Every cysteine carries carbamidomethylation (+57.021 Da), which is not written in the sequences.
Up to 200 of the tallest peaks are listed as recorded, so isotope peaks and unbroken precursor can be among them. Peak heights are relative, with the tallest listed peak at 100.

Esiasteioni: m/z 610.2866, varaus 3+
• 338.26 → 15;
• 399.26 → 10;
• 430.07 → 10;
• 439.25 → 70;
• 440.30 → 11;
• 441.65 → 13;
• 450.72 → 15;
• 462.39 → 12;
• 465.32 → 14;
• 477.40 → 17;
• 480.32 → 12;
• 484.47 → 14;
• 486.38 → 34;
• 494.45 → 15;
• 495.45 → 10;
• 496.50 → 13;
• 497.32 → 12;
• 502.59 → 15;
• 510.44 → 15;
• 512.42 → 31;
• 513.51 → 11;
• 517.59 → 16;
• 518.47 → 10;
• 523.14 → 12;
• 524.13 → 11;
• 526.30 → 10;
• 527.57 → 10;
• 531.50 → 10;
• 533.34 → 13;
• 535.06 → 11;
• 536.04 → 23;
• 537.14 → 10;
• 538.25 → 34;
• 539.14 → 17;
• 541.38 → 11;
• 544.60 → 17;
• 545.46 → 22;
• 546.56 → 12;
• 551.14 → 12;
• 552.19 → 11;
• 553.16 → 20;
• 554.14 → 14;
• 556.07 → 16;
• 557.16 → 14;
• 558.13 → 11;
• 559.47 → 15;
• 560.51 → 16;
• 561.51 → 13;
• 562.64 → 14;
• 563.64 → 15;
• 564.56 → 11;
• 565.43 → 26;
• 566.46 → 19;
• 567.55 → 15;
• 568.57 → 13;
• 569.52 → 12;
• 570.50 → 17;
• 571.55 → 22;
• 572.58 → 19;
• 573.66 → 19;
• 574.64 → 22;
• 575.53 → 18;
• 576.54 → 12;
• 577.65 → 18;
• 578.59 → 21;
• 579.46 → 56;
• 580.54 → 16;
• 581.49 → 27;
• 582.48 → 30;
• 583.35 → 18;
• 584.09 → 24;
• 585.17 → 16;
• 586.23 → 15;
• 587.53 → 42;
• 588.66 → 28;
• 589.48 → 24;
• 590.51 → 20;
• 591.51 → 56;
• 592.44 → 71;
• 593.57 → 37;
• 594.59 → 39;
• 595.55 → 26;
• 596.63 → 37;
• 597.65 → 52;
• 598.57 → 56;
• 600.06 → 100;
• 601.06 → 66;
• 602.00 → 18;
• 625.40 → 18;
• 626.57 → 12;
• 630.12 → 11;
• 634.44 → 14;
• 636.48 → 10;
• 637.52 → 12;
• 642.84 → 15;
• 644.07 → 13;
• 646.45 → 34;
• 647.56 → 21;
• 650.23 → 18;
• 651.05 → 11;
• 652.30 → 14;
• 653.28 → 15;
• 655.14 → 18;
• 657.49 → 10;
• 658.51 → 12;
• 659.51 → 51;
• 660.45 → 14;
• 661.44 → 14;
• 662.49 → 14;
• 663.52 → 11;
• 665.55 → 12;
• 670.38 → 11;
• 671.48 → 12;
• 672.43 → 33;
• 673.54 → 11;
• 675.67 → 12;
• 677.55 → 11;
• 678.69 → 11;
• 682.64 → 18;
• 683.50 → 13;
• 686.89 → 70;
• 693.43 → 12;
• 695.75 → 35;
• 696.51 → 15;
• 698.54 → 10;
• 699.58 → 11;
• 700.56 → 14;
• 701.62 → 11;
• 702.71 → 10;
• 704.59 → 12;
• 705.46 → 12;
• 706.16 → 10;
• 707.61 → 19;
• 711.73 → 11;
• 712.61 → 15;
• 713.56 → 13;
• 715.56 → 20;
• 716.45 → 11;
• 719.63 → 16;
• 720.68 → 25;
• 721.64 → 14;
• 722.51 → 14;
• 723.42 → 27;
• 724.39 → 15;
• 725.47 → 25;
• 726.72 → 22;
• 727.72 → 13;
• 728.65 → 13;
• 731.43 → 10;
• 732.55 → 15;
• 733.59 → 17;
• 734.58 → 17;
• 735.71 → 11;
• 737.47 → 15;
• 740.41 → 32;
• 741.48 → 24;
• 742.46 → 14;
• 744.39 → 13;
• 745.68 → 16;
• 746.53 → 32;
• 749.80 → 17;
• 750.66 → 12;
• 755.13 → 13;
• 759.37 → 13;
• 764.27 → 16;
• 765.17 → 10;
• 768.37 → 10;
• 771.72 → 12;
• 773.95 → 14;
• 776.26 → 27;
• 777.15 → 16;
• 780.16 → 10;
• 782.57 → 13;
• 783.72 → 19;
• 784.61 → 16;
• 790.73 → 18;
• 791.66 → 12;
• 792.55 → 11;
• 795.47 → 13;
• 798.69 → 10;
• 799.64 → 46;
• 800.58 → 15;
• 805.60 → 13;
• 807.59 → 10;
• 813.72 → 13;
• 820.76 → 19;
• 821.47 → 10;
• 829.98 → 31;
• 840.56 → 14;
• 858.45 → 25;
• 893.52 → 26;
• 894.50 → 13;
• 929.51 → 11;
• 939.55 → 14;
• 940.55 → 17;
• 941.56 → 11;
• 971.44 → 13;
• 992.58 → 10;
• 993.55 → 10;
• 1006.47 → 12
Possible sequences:
1. AVDLLCSVACDSVTYR - almost certain, 99%
Formula: C76H125N21O27S2; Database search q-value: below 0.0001
Matched peaks: y2 = 338.26, b4 = 399.26, y3 = 439.25, y3 iso1 = 440.30, y8++ = 486.38, b5 = 512.42, b5 iso1 = 513.51, y4 = 538.25, y10++ = 579.46, y5 = 625.40, b12++ = 646.45, y11++ = 659.51, b6 = 672.43, b6 iso1 = 673.54, b13-H2O++ = 686.89, b13++ = 695.75, y6 = 740.41, b14++ = 746.53, b7 = 759.37, y14++ = 829.98, b8 = 858.45, b9 = 929.51, y8 = 971.44

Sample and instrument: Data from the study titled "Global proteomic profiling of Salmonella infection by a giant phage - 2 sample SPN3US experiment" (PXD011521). The protease used was trypsin. What were the spectra measured on? LTQ Orbitrap Velos. Fragment masses are of low resolution, good to about 0.5 m/z.